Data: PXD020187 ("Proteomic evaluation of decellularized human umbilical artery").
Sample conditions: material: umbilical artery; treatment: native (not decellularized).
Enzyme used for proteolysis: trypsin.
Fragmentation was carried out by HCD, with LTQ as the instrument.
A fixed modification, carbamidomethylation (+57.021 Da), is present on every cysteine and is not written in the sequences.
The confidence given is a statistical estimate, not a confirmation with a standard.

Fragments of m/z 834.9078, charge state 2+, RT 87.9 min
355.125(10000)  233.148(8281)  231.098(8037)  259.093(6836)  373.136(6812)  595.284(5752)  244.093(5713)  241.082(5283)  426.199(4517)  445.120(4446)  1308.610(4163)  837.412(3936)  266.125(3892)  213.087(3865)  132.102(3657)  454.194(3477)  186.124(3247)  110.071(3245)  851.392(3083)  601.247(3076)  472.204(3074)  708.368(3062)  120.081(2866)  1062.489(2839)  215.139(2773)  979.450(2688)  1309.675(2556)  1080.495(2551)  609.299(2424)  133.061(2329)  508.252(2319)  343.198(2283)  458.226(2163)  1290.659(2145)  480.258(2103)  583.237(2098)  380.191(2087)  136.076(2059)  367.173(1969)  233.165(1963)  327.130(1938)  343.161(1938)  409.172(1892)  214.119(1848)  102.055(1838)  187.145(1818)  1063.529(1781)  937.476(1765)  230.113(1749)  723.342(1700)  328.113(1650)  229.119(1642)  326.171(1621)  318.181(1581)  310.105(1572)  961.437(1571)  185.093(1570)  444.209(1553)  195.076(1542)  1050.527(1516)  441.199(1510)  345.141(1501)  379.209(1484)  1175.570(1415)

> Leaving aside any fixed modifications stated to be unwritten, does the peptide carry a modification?
No, nothing to report.

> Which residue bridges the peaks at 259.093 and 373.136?
A residue mass of 114.043, that of asparagine (N), matches the observed gap of 114.043.

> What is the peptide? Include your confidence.
EENVEIHQTLDQTL
Estimated confidence: very high, 99%

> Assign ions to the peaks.
- 102.055: a1
- 110.071: immonium H
- 132.102: y1
- 186.124: int(NV-CO)
- 214.119: int(NV)
- 215.139: y2-H2O
- 229.119: int(VE)
- 230.113: int(QT)
- 231.098: a2
- 233.148: y2
- 241.082: b2-H2O
- 244.093: int(EN)
- 259.093: b2
- 266.125: int(HQ)
- 343.161: int(ENV)
- 343.198: y3-H2O
- 345.141: a3
- 355.125: b3-H2O
- 367.173: int(HQT)
- 373.136: b3
- 379.209: int(IHQ)
- 380.191: int(EIH)
- 426.199: b7++
- 444.209: a4
- 454.194: b4-H2O
- 458.226: y4-H2O
- 472.204: b4
- 480.258: int(IHQT)
- 508.252: int(EIHQ)
- 583.237: b5-H2O
- 601.247: b5
- 851.392: b7
- 937.476: y8-H2O
- 961.437: b8-H2O
- 979.450: b8
- 1062.489: b9-H2O
- 1080.495: b9
- 1175.570: b10-H2O
- 1308.610: b11

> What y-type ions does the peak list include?
y1 and y2.

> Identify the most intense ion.
Ion: b3-H2O. m/z: 355.125. Corresponds to the first 3 residues (EEN), charge 1+ after loss of water.

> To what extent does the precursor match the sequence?
Theoretical m/z = 834.9074, thus error = +0.5 ppm.

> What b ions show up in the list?
b2, b3, b4, b5, b7, b8, b9 and b11.